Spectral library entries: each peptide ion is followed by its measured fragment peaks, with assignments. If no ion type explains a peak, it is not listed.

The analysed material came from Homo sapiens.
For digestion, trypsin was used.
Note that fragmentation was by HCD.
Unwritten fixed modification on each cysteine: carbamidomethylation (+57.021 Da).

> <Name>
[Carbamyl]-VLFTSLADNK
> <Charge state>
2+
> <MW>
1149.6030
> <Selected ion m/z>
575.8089
mz	norm. int.	Annotation
120.081	39	immonium F
129.102	37	y1-H2O
143.082	100	b1
147.113	20	y1
173.128	11	int(SL-CO)
187.071	4	int(AD)
201.124	10	int(SL)
221.128	12	int(FT-CO)
228.171	6	a2
231.113	7	int(FT-H2O)
243.146	4	y2-H2O
244.129	13	y2-NH3
249.123	11	int(FT)
256.166	84	b2
261.156	74	y2
284.160	17	int(TSL-H2O)
300.155	10	int(LAD)
302.171	9	int(TSL)
318.145	17	int(FTS-H2O)
336.156	7	int(FTS)
359.156	14	y3-NH3
362.207	8	int(LFT)
373.208	7	int(TSLA)
376.182	36	y3
387.187	6	int(SLAD)
403.234	10	b3
414.200	5	int(LADN)
430.193	8	y4-NH3
439.225	7	y8-H2O²⁺
447.219	60	y4
495.768	5	y9-H2O²⁺
543.277	5	y5-NH3
560.303	28	y5
629.328	6	y6-H2O
647.335	49	y6
730.372	13	y7-H2O
748.383	66	y7
877.444	15	y8-H2O
895.451	60	y8
1008.533	20	y9
P(correct): 99%